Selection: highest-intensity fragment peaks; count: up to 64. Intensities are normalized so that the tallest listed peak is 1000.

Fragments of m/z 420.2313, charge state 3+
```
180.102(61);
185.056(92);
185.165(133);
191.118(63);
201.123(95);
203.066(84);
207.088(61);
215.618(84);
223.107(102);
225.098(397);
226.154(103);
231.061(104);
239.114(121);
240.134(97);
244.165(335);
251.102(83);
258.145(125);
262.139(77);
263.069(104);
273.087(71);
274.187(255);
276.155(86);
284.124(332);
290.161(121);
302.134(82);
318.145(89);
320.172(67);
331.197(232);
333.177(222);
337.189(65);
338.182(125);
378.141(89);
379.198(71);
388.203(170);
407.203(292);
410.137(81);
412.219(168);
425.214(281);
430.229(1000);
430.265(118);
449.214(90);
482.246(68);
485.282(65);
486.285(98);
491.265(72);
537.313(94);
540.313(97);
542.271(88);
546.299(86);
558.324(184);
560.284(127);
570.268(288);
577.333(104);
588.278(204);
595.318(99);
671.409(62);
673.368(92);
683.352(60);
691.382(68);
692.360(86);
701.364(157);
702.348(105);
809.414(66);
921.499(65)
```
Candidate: HSLSYIKPGEK
Certainty: secure
Modified residues: none | Theoretical neutral mass: 1257.6717 Da | Error: +0.3 ppm | Cleavages seen: 8 of 10 | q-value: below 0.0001 | From protein: Ferredoxin--NADP reductase (CT1512, Q8KCB2) | Position in protein: 322-332
Peak identities: internal SL at 201.123; b2-H2O at 207.088; y4(2+) at 215.618; internal SY-CO at 223.107; b2 at 225.098; internal KP at 226.154; internal SY at 251.102; y2-H2O at 258.145; y2 at 276.155; internal PGE at 284.124; b3-H2O at 320.172; y3 at 333.177; b3 at 338.182; b4-H2O at 407.203; y4-H2O at 412.219; b4 at 425.214; y4 at 430.229; y5-H2O at 540.313; y5 at 558.324; a5 at 560.284; b5-H2O at 570.268; b5 at 588.278; y6 at 671.409; a6 at 673.368; b6-H2O at 683.352; b6 at 701.364; y8 at 921.499

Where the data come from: The origin of the sample is Chlorobaculum tepidum TLS. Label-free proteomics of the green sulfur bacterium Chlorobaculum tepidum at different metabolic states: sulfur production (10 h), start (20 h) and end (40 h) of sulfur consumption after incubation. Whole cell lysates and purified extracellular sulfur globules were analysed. Sample conditions: material: whole cell lysate; time: 40 hours post incubation. The digesting enzyme was trypsin. For these spectra the fragmentation method was HCD.